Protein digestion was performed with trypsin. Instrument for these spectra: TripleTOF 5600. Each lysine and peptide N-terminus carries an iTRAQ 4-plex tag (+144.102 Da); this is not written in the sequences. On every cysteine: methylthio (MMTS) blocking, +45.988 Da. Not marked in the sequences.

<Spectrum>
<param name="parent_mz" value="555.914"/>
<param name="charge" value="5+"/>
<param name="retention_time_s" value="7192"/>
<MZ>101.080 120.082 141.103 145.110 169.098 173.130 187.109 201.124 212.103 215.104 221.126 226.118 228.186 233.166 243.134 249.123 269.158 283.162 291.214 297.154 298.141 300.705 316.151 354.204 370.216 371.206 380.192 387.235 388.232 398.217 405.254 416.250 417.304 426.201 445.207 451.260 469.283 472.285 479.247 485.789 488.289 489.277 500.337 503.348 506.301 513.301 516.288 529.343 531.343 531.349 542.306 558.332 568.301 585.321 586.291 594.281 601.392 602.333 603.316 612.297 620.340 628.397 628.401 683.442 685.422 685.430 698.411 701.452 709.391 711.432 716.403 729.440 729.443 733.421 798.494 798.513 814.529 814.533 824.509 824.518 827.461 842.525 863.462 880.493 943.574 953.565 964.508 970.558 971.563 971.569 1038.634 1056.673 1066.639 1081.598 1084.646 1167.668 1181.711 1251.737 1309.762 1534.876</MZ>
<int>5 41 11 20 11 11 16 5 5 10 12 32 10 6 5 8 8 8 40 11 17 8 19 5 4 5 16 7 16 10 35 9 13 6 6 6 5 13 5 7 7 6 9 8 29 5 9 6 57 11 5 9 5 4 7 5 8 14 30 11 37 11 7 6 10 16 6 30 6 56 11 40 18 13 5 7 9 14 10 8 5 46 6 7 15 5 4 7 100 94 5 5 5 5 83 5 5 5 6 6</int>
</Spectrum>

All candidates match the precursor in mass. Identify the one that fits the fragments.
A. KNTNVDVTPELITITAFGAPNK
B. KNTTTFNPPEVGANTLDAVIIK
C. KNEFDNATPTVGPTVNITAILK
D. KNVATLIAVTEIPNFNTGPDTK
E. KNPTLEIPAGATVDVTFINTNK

E: KNPTLEIPAGATVDVTFINTNK.

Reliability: 99%
Peak labels: 120.082 (imm F), 145.110 (intact tag), 201.124 (int. TV), 212.103 (int. NP), 221.126 (int. TF-CO), 226.118 (int. PAG), 243.134 (int. LE), 249.123 (int. TF), 291.214 (y1), 297.154 (int. PAGA), 388.232 (y2-NH3), 405.254 (y2), 417.304 (b1), 488.289 (y3-H2O), 489.277 (y3-NH3), 503.348 (a2), 506.301 (y3), 531.349 (b2), 602.333 (y4-H2O), 603.316 (y4-NH3), 620.340 (y4), 628.401 (b3), 701.452 (a4), 711.432 (b4-H2O), 716.403 (y5-NH3), 729.443 (b4), 733.421 (y5), 814.533 (a5), 824.518 (b5-H2O), 842.525 (b5), 863.462 (y6-NH3), 880.493 (y6), 943.574 (a6), 953.565 (b6-H2O), 964.508 (y7-NH3), 971.569 (b6), 1066.639 (b7-H2O), 1084.646 (b7), 1181.711 (b8), 1309.762 (b10)